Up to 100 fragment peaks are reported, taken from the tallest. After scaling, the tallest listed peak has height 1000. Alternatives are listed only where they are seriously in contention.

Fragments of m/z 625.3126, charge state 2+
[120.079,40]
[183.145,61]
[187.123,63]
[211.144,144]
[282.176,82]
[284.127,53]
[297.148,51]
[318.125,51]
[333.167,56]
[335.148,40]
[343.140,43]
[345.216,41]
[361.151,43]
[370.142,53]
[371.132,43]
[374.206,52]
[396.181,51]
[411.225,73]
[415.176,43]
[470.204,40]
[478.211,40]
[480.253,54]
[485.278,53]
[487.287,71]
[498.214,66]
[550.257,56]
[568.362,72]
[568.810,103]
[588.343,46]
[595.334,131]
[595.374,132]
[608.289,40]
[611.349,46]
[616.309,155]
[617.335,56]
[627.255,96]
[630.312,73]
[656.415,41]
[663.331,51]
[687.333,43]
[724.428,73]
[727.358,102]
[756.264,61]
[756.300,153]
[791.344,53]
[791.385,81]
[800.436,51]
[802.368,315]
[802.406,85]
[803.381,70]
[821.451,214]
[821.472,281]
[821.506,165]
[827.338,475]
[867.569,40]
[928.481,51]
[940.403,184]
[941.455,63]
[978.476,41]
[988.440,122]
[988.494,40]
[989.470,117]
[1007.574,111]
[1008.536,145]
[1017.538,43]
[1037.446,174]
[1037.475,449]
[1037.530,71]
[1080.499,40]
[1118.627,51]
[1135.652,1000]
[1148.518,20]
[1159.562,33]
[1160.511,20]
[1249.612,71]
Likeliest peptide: VLPLAEEYC[Carbamidomethyl]R
Certainty: very high, 99%
Theoretical neutral mass: 1248.6173 Da | Matched intensity: 21% | Cleavages seen: 6 of 9 | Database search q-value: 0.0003 | Protein match: Inactive ADP-ribosyltransferase ARH2 (Adprhl1, Q8BGK2) | Residues: 198-207 | Measured neutral mass: 1248.611 Da
Fragment ions: 318.125 is y2-NH3, 335.148 is y2, 370.142 is y5-NH3 2+, 411.225 is int. PLAE, 498.214 is y3, 616.309 is parent-H2O 2+, 627.255 is y4, 756.300 is y5, 827.338 is y6, 1037.475 is y8

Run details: Sample species: Mus musculus. The study asks whether trimethylamine N-oxide (TMAO), elevated when brown adipose tissue fails in heart failure, impairs cardiac mitochondria. Cardiac mitochondrial fractions from wild-type mice infused with TMAO or PBS were separated by SDS-PAGE; each lane was cut into 7 gel sections and each section digested and injected in duplicate. Cardiac mitochondrial fractions; SDS-PAGE lanes cut into 7 sections, in-gel trypsin digestion; nano-LC (ChromeXP C18 chip, trap and elute, 40 min gradient) coupled to TripleTOF 5600+ via nano-ESI, duplicate injections. Proteins were digested with trypsin. Which instrument? TripleTOF 5600.